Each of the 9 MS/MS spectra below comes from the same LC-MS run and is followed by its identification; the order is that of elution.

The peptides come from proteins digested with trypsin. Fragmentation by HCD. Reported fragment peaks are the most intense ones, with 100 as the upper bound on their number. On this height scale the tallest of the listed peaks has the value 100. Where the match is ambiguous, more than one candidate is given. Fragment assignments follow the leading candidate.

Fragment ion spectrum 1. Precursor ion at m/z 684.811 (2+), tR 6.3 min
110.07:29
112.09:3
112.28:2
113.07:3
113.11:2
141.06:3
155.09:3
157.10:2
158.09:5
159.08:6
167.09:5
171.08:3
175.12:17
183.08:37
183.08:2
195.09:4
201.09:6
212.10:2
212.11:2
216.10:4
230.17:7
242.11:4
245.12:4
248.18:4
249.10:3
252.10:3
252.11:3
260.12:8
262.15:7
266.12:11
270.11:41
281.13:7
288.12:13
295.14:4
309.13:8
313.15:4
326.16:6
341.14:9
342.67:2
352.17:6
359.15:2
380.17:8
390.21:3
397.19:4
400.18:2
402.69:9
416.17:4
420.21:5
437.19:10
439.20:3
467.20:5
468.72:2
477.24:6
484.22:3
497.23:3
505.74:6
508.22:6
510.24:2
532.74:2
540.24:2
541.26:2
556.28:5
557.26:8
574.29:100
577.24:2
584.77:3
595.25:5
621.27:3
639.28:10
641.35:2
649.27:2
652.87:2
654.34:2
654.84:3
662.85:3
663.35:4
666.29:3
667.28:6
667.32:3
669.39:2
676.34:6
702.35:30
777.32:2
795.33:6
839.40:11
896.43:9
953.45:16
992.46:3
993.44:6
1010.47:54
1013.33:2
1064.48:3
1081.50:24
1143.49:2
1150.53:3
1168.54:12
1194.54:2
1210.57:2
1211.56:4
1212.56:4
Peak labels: 175.12 = y1, 262.15 = y2, 390.21 = y3, 477.24 = y4, 574.29 = y5, 702.35 = y6, 839.40 = y7, 420.21 = y7^2+, 896.43 = y8, 953.45 = y9, 1010.47 = y10, 505.74 = y10^2+, 1081.50 = y11, 541.26 = y11^2+, 1168.54 = y12, 584.77 = y12^2+, 201.09 = b2, 288.12 = b3, 359.15 = b4, 416.17 = b5, 667.28 = b8, 795.33 = b9, 158.09 = y1-NH3, 245.12 = y2-NH3, 556.28 = y5-H2O, 557.26 = y5-NH3, 468.72 = y9-NH3^2+, 992.46 = y10-H2O, 993.44 = y10-NH3, 497.23 = y10-NH3^2+, 1064.48 = y11-NH3, 532.74 = y11-NH3^2+, 1150.53 = y12-H2O, 183.08 = b2-H2O, 270.11 = b3-H2O, 341.14 = b4-H2O, 649.27 = b8-H2O, 777.32 = b9-H2O, 260.12 = a3, 639.28 = a8, 141.06 = AS-H2O internal, 159.08 = AS internal, 167.09 = GH-CO internal, 195.09 = GH internal, 216.10 = SQ internal, 252.11 = GGH internal, 266.12 = HQ internal, 295.14 = QPS-H2O internal, 309.13 = GGGH internal, 313.15 = QPS internal, 380.17 = GGHQ internal, 400.18 = PSQS internal, 110.07 = imm H, 112.09 = imm R-NH3
Possible peptides:
1. [Acetyl]-SASAGGGHQPSQSR - very strong, 99%
Calculated monoisotopic mass: 1367.6178 Da

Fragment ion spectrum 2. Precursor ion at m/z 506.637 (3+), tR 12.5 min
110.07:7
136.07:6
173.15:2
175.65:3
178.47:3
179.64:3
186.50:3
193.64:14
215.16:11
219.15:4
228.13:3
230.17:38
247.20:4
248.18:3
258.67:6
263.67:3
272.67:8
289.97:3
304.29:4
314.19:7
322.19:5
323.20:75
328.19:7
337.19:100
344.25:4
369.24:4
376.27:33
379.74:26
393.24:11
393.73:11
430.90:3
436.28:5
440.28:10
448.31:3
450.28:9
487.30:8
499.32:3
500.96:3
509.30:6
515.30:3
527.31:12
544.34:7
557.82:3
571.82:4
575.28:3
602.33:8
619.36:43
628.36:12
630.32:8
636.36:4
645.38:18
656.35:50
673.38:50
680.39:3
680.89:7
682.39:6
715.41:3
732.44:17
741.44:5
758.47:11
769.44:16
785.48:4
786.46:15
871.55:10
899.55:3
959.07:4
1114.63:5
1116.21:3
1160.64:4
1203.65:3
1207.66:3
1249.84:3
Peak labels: 376.27 = y1, 619.36 = y3, 732.44 = y4, 193.64 = b1^2+, 544.34 = b3, 272.67 = b3^2+, 673.38 = b4, 337.19 = b4^2+, 786.46 = b5, 393.73 = b5^2+, 899.55 = b6, 450.28 = b6^2+, 571.82 = b8^2+, 487.30 = y2-H2O, 602.33 = y3-NH3, 715.41 = y4-NH3, 440.28 = b2-NH3, 527.31 = b3-NH3, 263.67 = b3-H2O^2+, 656.35 = b4-NH3, 328.19 = b4-H2O^2+, 769.44 = b5-NH3, 645.38 = a4, 758.47 = a5, 871.55 = a6, 500.96 = precursor-NH3^3+, 228.13 = LN internal, 230.17 = tag ion
Possible peptides:
1. [TMT6plex]-RASEILNEK[TMT6plex] - very strong, 99%
Calculated monoisotopic mass: 1516.8979 Da

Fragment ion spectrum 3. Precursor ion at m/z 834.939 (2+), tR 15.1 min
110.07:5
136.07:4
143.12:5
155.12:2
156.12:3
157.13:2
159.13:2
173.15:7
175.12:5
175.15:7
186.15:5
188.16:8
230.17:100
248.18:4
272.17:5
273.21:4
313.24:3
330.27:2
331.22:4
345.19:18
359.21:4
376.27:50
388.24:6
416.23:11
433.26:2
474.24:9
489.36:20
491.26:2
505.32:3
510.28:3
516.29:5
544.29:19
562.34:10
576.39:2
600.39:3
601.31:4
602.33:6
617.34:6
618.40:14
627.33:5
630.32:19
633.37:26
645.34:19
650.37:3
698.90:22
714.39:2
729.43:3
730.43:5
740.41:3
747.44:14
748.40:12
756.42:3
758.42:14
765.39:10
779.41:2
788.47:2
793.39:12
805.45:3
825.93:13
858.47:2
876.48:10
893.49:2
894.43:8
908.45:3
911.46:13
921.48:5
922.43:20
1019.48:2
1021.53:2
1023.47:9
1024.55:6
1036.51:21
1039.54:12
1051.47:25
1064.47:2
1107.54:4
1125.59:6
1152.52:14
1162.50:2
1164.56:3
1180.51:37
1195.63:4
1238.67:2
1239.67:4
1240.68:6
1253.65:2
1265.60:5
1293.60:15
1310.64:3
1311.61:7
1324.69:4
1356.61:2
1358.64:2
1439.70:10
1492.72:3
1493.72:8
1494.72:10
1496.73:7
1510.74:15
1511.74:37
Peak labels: 376.27 = y1, 505.32 = y2, 562.34 = y3, 633.37 = y4, 748.40 = y5, 911.46 = y6, 1024.55 = y7, 1125.59 = y8, 1253.65 = y9, 627.33 = y9^2+, 1324.69 = y10, 345.19 = b1, 416.23 = b2, 544.29 = b3, 645.34 = b4, 758.42 = b5, 921.48 = b6, 1036.51 = b7, 1107.54 = b8, 1164.56 = b9, 1293.60 = b10, 894.43 = y6-NH3, 740.41 = b5-H2O, 1019.48 = b7-NH3, 388.24 = a2, 516.29 = a3, 617.34 = a4, 730.43 = a5, 893.49 = a6, 1265.60 = a10, 825.93 = precursor-H2O^2+, 136.07 = imm Y, 230.17 = tag ion
Possible peptides:
1. [TMT6plex]-DAQTLYDAGEK[TMT6plex] - very strong, 99%
Calculated monoisotopic mass: 1667.8772 Da

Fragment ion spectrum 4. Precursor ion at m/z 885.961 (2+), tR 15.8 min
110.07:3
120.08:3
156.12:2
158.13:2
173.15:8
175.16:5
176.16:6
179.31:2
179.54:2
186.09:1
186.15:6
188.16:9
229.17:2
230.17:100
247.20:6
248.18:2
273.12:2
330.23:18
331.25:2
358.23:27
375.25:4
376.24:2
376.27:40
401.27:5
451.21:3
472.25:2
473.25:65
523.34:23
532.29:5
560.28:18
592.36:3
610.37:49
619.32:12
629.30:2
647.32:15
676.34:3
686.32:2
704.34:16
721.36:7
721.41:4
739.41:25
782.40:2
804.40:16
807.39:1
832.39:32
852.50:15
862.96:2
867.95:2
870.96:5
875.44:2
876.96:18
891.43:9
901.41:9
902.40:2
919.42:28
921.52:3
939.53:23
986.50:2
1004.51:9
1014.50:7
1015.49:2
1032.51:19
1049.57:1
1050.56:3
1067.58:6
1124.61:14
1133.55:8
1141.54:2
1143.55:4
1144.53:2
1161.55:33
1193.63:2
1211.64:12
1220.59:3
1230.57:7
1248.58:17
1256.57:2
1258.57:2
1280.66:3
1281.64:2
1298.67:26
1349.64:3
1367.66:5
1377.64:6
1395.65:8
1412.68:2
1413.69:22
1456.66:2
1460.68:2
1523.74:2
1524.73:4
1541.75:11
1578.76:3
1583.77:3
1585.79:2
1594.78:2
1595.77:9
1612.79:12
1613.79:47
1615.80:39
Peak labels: 376.27 = y1, 523.34 = y2, 610.37 = y3, 739.41 = y4, 852.50 = y5, 939.53 = y6, 1067.58 = y7, 1124.61 = y8, 1211.64 = y9, 1298.67 = y10, 1413.69 = y11, 358.23 = b1, 473.25 = b2, 560.28 = b3, 647.32 = b4, 704.34 = b5, 832.39 = b6, 919.42 = b7, 1032.51 = b8, 1161.55 = b9, 1248.58 = b10, 1395.65 = b11, 592.36 = y3-H2O, 921.52 = y6-H2O, 1049.57 = y7-H2O, 1050.56 = y7-NH3, 1193.63 = y9-H2O, 1280.66 = y10-H2O, 1281.64 = y10-NH3, 629.30 = b4-H2O, 686.32 = b5-H2O, 901.41 = b7-H2O, 902.40 = b7-NH3, 1014.50 = b8-H2O, 1015.49 = b8-NH3, 1143.55 = b9-H2O, 1144.53 = b9-NH3, 1230.57 = b10-H2O, 1377.64 = b11-H2O, 330.23 = a1, 532.29 = a3, 619.32 = a4, 676.34 = a5, 804.40 = a6, 891.43 = a7, 1004.51 = a8, 1133.55 = a9, 1220.59 = a10, 1367.66 = a11, 876.96 = precursor-H2O^2+, 186.09 = GQ internal, 273.12 = SGQ internal, 120.08 = imm F, 230.17 = tag ion
Possible peptides:
1. [TMT6plex]-QDSSGQSLESFK[TMT6plex] - very strong, 99%
Calculated monoisotopic mass: 1769.9201 Da

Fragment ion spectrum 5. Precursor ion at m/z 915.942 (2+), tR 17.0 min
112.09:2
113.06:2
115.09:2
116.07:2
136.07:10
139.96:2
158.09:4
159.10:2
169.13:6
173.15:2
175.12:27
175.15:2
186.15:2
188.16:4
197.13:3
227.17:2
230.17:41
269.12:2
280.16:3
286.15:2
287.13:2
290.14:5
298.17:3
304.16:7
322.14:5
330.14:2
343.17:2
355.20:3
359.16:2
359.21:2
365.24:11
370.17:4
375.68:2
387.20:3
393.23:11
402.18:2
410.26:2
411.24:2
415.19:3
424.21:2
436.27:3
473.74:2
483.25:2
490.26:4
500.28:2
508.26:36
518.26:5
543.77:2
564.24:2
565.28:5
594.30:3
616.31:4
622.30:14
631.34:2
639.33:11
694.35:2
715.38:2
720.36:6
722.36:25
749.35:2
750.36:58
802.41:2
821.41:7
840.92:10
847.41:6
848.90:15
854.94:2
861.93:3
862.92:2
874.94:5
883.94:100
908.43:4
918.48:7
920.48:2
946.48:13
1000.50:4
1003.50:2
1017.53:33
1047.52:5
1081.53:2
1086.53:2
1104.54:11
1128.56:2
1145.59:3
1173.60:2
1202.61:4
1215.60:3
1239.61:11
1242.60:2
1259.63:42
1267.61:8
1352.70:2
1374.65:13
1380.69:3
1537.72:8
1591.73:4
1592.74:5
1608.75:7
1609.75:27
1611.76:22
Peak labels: 175.12 = y1, 304.16 = y2, 1081.53 = y9, 393.23 = b1, 508.26 = b2, 565.28 = b3, 622.30 = b4, 750.36 = b5, 847.41 = b6, 946.48 = b7, 1047.52 = b8, 1104.54 = b9, 1267.61 = b10, 1380.69 = b11, 158.09 = y1-NH3, 286.15 = y2-H2O, 287.13 = y2-NH3, 387.20 = y3-CH4SO, 500.28 = y4-CH4SO, 720.36 = y6-CH4SO, 821.41 = y7-CH4SO, 920.48 = y8-CH4SO, 1017.53 = y9-CH4SO, 1145.59 = y10-CH4SO, 1202.61 = y11-CH4SO, 1259.63 = y12-CH4SO, 1374.65 = y13-CH4SO, 1086.53 = b9-H2O, 365.24 = a1, 594.30 = a4, 722.36 = a5, 918.48 = a7, 1239.61 = a10, 1352.70 = a11, 883.94 = precursor-CH4SO^2+, 280.16 = PVT-H2O internal, 298.17 = PVT internal, 322.14 = TGY internal, 355.20 = PVTG internal, 518.26 = PVTGY internal, 631.34 = PVTGYL internal, 112.09 = imm R-NH3, 136.07 = imm Y, 230.17 = tag ion
Possible peptides:
1. [TMT6plex]-YDGGQPVTGYLM[Oxidation]ER - very strong, 99%
Calculated monoisotopic mass: 1829.8821 Da

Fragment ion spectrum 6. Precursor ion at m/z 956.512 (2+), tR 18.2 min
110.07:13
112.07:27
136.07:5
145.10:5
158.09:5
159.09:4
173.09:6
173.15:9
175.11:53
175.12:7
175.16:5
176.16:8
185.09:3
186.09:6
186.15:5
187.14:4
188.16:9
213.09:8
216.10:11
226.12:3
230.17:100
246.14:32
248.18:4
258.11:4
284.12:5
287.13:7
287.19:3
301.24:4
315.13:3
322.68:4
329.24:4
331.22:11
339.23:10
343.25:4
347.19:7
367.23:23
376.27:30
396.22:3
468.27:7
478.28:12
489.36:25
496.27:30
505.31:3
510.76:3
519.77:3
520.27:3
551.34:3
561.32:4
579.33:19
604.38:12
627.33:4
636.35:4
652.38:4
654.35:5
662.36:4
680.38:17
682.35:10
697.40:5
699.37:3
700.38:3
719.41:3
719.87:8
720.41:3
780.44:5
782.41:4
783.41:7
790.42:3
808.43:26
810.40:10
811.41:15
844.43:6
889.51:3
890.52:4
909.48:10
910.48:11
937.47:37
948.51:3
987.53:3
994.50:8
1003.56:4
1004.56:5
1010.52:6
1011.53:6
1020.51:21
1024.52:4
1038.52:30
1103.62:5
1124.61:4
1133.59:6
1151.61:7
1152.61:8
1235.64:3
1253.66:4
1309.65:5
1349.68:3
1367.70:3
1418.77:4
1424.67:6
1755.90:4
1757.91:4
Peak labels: 376.27 = y1, 489.36 = y2, 604.38 = y3, 719.41 = y4, 889.51 = y6, 1003.56 = y7, 367.23 = b1, 496.27 = b2, 682.35 = b3, 810.40 = b4, 909.48 = b5, 700.38 = y10-NH3^2+, 339.23 = a1, 468.27 = a2, 654.35 = a3, 782.41 = a4, 110.07 = imm H, 159.09 = imm W, 230.17 = tag ion, 910.48 = b5 iso1, 1004.56 = y7 iso1
Possible peptides:
1. [TMT6plex]-HEWQVNGLDDIK[TMT6plex] - very strong, 99%
Calculated monoisotopic mass: 1911.0256 Da

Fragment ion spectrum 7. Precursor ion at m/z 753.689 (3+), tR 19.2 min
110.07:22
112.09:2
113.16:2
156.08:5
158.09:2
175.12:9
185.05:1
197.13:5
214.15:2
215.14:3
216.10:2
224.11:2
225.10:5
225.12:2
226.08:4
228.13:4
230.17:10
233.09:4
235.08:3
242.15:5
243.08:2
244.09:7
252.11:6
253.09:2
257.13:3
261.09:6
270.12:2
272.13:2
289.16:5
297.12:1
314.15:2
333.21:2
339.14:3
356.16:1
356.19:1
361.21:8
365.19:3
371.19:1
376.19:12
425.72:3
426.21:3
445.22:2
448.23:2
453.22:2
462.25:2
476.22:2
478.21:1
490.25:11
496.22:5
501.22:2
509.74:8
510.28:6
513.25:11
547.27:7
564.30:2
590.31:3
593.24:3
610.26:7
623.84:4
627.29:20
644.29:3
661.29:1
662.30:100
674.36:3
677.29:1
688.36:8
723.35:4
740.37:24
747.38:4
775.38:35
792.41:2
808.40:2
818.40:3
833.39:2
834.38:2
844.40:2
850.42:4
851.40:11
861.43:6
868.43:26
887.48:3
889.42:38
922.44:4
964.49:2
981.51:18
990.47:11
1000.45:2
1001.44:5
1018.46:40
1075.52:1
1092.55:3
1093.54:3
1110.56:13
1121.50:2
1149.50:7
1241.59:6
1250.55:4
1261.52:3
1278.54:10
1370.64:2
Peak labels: 175.12 = y1, 289.16 = y2, 376.19 = y3, 513.25 = y4, 257.13 = y4^2+, 627.29 = y5, 314.15 = y5^2+, 740.37 = y6, 868.43 = y7, 981.51 = y8, 1110.56 = y9, 1241.59 = y10, 1370.64 = y11, 361.21 = b1, 490.25 = b2, 547.27 = b3, 662.30 = b4, 775.38 = b5, 889.42 = b6, 1018.46 = b7, 1149.50 = b8, 1278.54 = b9, 158.09 = y1-NH3, 272.13 = y2-NH3, 496.22 = y4-NH3, 610.26 = y5-NH3, 723.35 = y6-NH3, 850.42 = y7-H2O, 851.40 = y7-NH3, 425.72 = y7-H2O^2+, 426.21 = y7-NH3^2+, 964.49 = y8-NH3, 1092.55 = y9-H2O, 644.29 = b4-H2O, 1000.45 = b7-H2O, 1001.44 = b7-NH3, 1261.52 = b9-NH3, 333.21 = a1, 462.25 = a2, 747.38 = a5, 861.43 = a6, 990.47 = a7, 1121.50 = a8, 1250.55 = a9, 214.15 = IQ-CO internal, 216.10 = NE-CO internal, 224.11 = NH-CO internal, 225.10 = HS internal, 226.08 = NE-H2O internal, 228.13 = LN internal, 233.09 = EM-CO internal, 242.15 = IQ internal, 243.08 = EM-H2O internal, 244.09 = NE internal, 252.11 = NH internal, 261.09 = EM internal, 339.14 = NHS internal, 356.19 = QLN internal, 365.19 = LNH internal, 371.19 = EIQ internal, 110.07 = imm H, 112.09 = imm R-NH3, 230.17 = tag ion
Possible peptides:
1. [TMT6plex]-MEGDLNEMEIQLNHSNR - very strong, 99%
Calculated monoisotopic mass: 2258.0623 Da

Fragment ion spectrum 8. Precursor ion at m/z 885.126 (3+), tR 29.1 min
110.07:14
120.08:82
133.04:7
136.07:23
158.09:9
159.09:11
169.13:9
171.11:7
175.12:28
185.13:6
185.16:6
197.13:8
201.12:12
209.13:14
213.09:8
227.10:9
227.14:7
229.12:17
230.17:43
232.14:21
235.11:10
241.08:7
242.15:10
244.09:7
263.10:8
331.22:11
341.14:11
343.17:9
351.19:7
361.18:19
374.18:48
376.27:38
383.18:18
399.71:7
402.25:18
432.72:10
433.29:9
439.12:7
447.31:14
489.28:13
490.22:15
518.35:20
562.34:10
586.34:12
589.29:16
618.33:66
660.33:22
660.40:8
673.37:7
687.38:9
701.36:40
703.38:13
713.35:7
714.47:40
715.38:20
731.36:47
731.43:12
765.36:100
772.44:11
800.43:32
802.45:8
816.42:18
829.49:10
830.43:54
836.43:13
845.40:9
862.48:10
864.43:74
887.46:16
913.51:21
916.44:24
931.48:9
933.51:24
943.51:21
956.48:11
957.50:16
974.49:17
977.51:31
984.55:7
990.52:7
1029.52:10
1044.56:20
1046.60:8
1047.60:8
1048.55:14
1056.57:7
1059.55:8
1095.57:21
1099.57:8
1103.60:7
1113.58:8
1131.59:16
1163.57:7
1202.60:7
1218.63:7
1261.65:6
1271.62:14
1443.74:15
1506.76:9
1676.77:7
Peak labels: 376.27 = y1, 447.31 = y2, 518.35 = y3, 714.47 = y5, 829.49 = y6, 586.34 = b3, 687.38 = b4, 816.42 = b5, 887.46 = b6, 974.49 = b7, 1202.60 = b9, 956.48 = b7-H2O, 1271.62 = b10-H2O, 133.04 = imm C(cam), 136.07 = imm Y, 230.17 = tag ion
Possible peptides:
1. [TMT6plex]-DLQTEASLDSVLC[Carbamidomethyl]YDPVAAK[TMT6plex] - strong, 90%
Calculated monoisotopic mass: 2652.3722 Da
Further peaks fit a co-eluting peptide: [TMT6plex]-ELQDIEVPESYSGELEC[Carbamidomethyl]IISPENIEGK[TMT6plex] [z=4] - 433.29 = y2, 562.34 = y3, 715.38 = b4, 957.50 = b6, 1056.57 = b7

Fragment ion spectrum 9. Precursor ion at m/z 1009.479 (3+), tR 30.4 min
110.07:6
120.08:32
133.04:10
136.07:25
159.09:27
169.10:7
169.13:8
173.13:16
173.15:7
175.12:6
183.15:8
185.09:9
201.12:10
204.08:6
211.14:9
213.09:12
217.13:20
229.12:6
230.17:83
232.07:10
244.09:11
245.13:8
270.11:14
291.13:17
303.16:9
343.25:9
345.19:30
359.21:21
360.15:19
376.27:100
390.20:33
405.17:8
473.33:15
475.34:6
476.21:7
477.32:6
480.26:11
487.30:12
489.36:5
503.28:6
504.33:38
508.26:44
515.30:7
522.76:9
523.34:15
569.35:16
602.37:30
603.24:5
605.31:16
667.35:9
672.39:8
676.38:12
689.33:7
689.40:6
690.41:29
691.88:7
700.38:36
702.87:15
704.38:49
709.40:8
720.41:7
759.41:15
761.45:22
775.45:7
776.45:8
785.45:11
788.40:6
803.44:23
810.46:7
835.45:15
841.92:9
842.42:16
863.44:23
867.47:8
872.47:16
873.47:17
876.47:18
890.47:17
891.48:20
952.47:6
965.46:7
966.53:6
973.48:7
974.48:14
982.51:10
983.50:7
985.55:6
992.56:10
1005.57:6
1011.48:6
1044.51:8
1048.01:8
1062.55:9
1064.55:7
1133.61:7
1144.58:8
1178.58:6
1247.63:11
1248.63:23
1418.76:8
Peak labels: 376.27 = y1, 504.33 = y2, 690.41 = y3, 761.45 = y4, 876.47 = y5, 1062.55 = y6, 345.19 = b1, 508.26 = b2, 605.31 = b3, 704.38 = b4, 803.44 = b5, 890.47 = b6, 1247.63 = b9, 487.30 = y2-NH3, 872.47 = b6-H2O, 985.55 = b7-H2O, 480.26 = a2, 676.38 = a4, 775.45 = a5, 360.15 = DPF internal, 603.24 = PFDQD internal, 120.08 = imm F, 136.07 = imm Y, 159.09 = imm W, 230.17 = tag ion, 873.47 = b6-H2O iso1
Possible peptides:
1. [TMT6plex]-DYPVVSIEDPFDQDDWDAWQK[TMT6plex] - very strong, 99%
Calculated monoisotopic mass: 3025.4387 Da